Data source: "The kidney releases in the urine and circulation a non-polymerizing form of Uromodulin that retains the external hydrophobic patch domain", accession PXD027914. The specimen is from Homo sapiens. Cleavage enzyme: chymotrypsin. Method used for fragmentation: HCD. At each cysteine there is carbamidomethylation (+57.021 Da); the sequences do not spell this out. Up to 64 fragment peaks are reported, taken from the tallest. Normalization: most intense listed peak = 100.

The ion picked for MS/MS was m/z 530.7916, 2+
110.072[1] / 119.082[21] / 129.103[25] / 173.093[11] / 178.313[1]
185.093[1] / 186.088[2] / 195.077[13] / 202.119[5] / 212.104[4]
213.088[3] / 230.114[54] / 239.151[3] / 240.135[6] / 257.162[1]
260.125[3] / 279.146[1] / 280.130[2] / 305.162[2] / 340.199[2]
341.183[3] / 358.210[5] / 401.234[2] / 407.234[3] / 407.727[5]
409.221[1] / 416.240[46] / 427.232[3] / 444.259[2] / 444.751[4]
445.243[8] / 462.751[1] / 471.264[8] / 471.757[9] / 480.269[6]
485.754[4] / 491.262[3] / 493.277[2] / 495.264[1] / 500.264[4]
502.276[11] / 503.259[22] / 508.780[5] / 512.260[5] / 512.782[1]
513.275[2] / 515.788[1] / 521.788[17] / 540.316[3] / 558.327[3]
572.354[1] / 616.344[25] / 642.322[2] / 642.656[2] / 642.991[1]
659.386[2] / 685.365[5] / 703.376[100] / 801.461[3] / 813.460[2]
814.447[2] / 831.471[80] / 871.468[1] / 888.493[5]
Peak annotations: [(173.093, "y2"), (260.125, "y3"), (503.259, "y5"), (616.344, "y6"), (703.376, "y7"), (831.471, "y8"), (416.240, "y8(2+)"), (480.269, "y9(2+)"), (230.114, "b2"), (358.210, "b3"), (445.243, "b4"), (558.327, "b5"), (801.461, "b7"), (401.234, "b7(2+)"), (888.493, "b8"), (444.751, "b8(2+)"), (493.277, "b9(2+)"), (685.365, "y7-18"), (813.460, "y8-18"), (814.447, "y8-17"), (407.234, "y8-18(2+)"), (407.727, "y8-17(2+)"), (471.264, "y9-18(2+)"), (471.757, "y9-17(2+)"), (212.104, "b2-18"), (213.088, "b2-17"), (340.199, "b3-18"), (341.183, "b3-17"), (427.232, "b4-18"), (540.316, "b5-18"), (871.468, "b8-17"), (202.119, "a2"), (521.788, "precursor-18(2+)"), (185.093, "internal SP"), (257.162, "internal QK"), (444.259, "internal SISR")]
Call: TQKSISRSPG
Probability: 99%
Molecular formula: C43H77N15O16
Precursor mass error: +1.3 ppm
Intensity explained: 79%
Backbone bonds with an ion: 8 of 9
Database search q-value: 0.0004
Order not shown by the fragments: S6-R7